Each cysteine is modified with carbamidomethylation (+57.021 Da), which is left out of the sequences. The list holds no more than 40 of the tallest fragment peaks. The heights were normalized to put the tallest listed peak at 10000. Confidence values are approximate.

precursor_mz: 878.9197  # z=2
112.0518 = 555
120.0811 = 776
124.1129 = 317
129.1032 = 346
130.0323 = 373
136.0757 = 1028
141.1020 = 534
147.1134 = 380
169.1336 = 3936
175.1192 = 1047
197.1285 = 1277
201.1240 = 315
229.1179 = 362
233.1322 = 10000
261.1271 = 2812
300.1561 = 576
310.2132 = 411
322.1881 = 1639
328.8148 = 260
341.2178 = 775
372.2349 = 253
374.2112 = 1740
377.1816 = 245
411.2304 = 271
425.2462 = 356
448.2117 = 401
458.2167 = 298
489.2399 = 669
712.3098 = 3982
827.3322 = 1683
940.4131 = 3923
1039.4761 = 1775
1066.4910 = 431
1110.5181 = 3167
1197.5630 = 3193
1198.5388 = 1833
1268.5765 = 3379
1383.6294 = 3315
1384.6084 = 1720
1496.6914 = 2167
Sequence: M[Oxidation]ILDASAVIDCTEFR - confident
Theoretical neutral mass: 1755.8172 Da
Precursor mass error: +4.4 ppm
Intensity explained: 77%
Bonds covered: 11 of 14
Protein: Putative phosphate acyltransferase (plsC, S6A200)
Location: 244-258
Observed mass: 1755.825 Da
Assigned peaks: 120.0811 imm F; 175.1192 y1; 197.1285 b2-CH4SO; 201.1240 LD-CO internal; 229.1179 LD internal; 233.1322 a2; 261.1271 b2; 300.1561 LDA internal; 310.2132 b3-CH4SO; 322.1881 y2; 374.2112 b3; 489.2399 b4; 712.3098 y5; 827.3322 y6; 940.4131 y7; 1039.4761 y8; 1110.5181 y9; 1197.5630 y10; 1268.5765 y11; 1383.6294 y12; 1496.6914 y13

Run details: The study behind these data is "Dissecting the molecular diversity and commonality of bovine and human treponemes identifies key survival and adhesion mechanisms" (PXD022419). Sample details: organism: Treponema pedis; material: cell pellet. The protease used was trypsin. Instrument used: Q Exactive.